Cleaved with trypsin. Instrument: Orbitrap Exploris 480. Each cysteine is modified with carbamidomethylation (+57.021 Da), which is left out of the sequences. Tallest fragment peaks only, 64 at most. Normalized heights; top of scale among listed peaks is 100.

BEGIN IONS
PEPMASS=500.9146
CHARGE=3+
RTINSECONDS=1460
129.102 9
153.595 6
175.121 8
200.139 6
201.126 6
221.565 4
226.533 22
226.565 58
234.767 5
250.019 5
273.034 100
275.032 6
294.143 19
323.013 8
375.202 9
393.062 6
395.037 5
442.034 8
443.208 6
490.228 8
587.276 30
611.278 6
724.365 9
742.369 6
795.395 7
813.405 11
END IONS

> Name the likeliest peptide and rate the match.
- EVDREIATPDEAR (0.99)

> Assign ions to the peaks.
175.121 -> y1, 201.126 -> a2, 294.143 -> y5++, 375.202 -> y3, 490.228 -> y4, 587.276 -> y5, 611.278 -> b5-H2O, 724.365 -> b6-H2O, 742.369 -> b6, 795.395 -> b7-H2O, 813.405 -> b7

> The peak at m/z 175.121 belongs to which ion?
Assignment for m/z 175.121: y1, i.e. the last residue (R), charge 1+.